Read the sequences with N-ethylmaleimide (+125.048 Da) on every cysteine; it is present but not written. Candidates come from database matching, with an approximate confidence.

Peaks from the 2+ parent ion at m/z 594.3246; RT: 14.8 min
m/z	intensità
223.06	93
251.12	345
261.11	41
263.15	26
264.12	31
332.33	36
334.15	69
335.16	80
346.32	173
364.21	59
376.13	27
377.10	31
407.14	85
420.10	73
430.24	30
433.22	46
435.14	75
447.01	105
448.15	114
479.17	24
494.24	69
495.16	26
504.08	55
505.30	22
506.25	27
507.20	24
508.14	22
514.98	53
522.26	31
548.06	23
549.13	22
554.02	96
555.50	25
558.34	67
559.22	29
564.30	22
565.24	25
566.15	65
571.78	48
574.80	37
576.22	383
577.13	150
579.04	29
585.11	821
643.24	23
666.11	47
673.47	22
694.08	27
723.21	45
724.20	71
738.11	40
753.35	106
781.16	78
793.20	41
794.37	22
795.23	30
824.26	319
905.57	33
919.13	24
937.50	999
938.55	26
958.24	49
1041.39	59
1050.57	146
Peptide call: HLLASTASPYK
Posterior probability: 99%
Competing matches: -
PTMs: none
Formula: C54H86N14O16
Theoretical neutral mass: 1186.6346 Da
Error: +0.0 ppm
Bonds covered: 8 of 10
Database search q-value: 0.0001
Residues whose order the peaks leave open: P9-K11
Peak annotations: 223.06 -> a2; 251.12 -> b2; 346.32 -> b3-H2O; 364.21 -> b3; 407.14 -> y3; 435.14 -> b4; 494.24 -> y4; 495.16 -> y4 isotope; 522.26 -> b5; 565.24 -> y5; 585.11 -> precursor-H2O++; 753.35 -> y7; 824.26 -> y8; 937.50 -> y9; 938.55 -> y9 isotope; 1050.57 -> y10

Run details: Proteins were proteolysed with trypsin. Recorded with CID fragmentation (instrument: Orbitrap Fusion Lumos). Expect fragment mass errors of up to 0.5 m/z.